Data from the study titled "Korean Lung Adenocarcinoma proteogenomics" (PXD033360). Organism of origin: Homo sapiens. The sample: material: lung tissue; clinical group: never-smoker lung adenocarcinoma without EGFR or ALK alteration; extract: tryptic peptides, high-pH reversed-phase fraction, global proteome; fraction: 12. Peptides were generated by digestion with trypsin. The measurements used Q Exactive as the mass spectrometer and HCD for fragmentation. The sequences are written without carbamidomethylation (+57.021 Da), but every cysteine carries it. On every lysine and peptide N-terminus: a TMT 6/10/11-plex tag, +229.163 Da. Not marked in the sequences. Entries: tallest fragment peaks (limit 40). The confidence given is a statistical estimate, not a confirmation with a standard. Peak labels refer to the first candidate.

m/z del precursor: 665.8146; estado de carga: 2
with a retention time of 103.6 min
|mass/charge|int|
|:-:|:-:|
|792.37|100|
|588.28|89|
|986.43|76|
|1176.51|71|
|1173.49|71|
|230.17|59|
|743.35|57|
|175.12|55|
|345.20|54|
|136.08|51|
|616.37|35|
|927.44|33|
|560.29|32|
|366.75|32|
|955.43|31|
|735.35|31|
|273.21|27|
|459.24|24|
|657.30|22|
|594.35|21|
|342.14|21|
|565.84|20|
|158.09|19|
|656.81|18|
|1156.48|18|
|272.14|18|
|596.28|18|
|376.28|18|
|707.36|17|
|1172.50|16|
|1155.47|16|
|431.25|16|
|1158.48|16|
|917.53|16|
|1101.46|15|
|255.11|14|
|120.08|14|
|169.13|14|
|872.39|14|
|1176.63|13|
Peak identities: 120.08 is F immonium; 136.08 is Y immonium; 158.09 is y1-NH3; 175.12 is y1; 230.17 is intact tag; 272.14 is y2-NH3; 345.20 is b1; 431.25 is a2; 459.24 is b2; 560.29 is a3; 588.28 is b3; 596.28 is y5; 656.81 is precursor-H2O++; 657.30 is precursor-NH3++; 707.36 is a4; 735.35 is b4; 743.35 is y6; 792.37 is b5; 872.39 is y7; 927.44 is a6; 955.43 is b6; 986.43 is y8
Potential peptides:
#1 DNEFGYSNR (99%)
Explained intensity: 65%
Cleavages seen: 7 of 8
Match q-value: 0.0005
Protein match: Glyceraldehyde-3-phosphate dehydrogenase (GAPDH, P04406)
Protein positions: 315-323
Taxon: Homo sapiens
Observed mass: 1329.615 Da
Order not shown by the fragments: S7-N8